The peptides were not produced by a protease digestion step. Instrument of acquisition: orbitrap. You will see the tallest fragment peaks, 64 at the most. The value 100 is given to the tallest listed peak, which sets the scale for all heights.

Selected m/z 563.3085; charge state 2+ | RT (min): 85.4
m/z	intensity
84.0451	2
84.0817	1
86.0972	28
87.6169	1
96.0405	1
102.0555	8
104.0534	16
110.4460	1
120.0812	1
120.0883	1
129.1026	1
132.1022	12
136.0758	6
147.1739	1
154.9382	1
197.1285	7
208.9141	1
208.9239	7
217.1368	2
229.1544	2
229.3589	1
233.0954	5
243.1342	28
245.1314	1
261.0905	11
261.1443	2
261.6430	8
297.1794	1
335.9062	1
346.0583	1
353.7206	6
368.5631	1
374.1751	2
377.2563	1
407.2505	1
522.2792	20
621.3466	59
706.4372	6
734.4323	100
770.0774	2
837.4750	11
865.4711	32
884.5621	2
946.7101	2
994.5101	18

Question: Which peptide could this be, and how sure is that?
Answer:
#1 RLHDVLMEL (secure)

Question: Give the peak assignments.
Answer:
132.1022 y1
261.1443 y2
407.2505 b3
522.2792 b4
261.6430 b4^2
621.3466 b5
734.4323 b6
865.4711 b7
994.5101 b8
243.1342 y2-H2O
374.1751 y3-H2O
706.4372 a6
837.4750 a7
217.1368 LM-CO internal
233.0954 ME-CO internal
245.1314 LM internal
261.0905 ME internal
84.0451 imm(E-H2O)
86.0972 imm(L/I)
102.0555 imm(E)
104.0534 imm(M)

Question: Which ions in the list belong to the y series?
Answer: y1 and y2.